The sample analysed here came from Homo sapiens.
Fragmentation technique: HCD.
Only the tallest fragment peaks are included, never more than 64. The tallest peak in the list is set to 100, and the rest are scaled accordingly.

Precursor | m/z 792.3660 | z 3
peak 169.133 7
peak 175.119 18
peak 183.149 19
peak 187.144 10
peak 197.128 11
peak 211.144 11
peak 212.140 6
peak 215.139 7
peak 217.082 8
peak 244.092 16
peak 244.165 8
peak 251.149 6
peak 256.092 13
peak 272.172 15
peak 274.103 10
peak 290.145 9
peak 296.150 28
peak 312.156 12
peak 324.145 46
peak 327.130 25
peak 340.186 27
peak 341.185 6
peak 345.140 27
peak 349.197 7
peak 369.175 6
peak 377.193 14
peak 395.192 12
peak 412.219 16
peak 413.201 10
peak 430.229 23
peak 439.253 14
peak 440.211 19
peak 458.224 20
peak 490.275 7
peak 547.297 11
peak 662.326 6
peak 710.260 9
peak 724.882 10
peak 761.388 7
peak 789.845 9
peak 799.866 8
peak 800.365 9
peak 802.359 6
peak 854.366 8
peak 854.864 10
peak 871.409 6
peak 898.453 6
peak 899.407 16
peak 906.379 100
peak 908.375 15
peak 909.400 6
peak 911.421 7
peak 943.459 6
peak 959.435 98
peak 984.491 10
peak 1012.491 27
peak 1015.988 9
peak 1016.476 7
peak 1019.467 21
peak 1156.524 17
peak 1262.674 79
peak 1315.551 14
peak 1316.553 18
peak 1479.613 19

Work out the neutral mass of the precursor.
In daltons, 2374.076, from (m/z − 1.00728) × 3.

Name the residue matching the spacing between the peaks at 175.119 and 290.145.
The peaks are 115.026 apart, matching aspartate (D) with residue mass 115.027.

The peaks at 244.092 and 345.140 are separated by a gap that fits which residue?
The spacing of 101.048 matches threonine (T), whose residue mass is 101.048.

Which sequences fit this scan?
AGDTLPIEVYC(+57.02)HLPVMC(+57.02)EDR - very high

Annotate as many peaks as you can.
* 175.119 = y1+
* 290.145 = y2+
* 710.260 = y5+
* 906.379 = y7+
* 1019.467 = y8+
* 1156.524 = y9+
* 1316.553 = y10+
* 1479.613 = y11+
* 789.845 = y12++
* 854.366 = y13++
* 959.435 = y15++
* 244.092 = b3+
* 345.140 = b4+
* 458.224 = b5+
* 327.130 = b4-H2O+
* 440.211 = b5-H2O+
* 430.229 = a5+
* 169.133 = internal PV-CO
* 183.149 = internal LP-CO
* 187.144 = internal TL-CO
* 197.128 = internal PV
* 211.144 = internal LP
* 215.139 = internal TL
* 217.082 = internal DT
* 251.149 = internal HL
* 256.092 = internal GDT-H2O
* 274.103 = internal GDT
* 340.186 = internal PIE
* 439.253 = internal PIEV
* 854.864 = y13++ iso1

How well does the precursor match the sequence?
m/z calculated: 792.3658. Resulting error: +0.3 ppm.

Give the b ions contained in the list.
b3, b4 and b5.

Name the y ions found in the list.
y1, y2, y5, y7, y8, y9, y10, y11, y12, y13 and y15.

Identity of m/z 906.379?
m/z 906.379 is labelled y7+, which refers to the last 7 residues (PVMCEDR), charge 1+.